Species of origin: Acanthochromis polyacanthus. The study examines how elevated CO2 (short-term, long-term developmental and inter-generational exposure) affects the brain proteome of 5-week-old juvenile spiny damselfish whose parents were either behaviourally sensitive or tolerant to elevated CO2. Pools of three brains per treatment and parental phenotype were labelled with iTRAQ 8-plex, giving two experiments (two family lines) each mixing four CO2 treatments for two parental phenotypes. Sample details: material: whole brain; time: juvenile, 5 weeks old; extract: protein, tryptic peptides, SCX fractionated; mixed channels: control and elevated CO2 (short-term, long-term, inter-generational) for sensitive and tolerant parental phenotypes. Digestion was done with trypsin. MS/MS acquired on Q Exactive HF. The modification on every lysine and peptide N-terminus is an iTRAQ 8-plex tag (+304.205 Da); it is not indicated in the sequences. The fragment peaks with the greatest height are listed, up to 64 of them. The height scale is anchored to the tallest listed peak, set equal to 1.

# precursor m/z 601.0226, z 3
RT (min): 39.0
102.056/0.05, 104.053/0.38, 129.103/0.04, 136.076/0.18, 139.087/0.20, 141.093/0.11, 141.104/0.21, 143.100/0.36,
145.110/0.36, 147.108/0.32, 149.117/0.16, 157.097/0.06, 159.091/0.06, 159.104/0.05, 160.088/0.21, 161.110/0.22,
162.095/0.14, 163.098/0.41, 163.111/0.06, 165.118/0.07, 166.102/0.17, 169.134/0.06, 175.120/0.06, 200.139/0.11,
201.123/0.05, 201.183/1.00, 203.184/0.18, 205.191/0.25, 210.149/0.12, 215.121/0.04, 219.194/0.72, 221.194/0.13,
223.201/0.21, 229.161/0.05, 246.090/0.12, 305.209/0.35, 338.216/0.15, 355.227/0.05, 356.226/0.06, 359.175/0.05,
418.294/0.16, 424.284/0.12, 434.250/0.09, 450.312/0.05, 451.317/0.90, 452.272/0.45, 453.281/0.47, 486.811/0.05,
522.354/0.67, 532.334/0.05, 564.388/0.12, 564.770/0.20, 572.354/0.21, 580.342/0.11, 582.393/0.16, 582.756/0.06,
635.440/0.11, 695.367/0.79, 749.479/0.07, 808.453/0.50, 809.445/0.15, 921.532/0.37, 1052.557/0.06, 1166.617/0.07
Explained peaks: y1 +K 451.317, y2 +A 522.354, y3 +L 635.440, y4 +N 749.479, b2 +FQ 580.342, b3 +D 695.367, b4 +I 808.453, b5 +L 921.532, b7 +MN 1166.617, a1 424.284, int(LMN) 359.175, imm. M 104.053
Proposed peptide: FQDILMNLAK - 0.99
Mods: only the fixed ones
Calculated mass: 1800.0429 Da
Precursor mass error: +1.7 ppm
Intensity explained: 31%
Bond coverage: 8 of 9
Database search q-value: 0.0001
Observed mass: 1800.046 Da
Stretches of unproven order: F1-Q2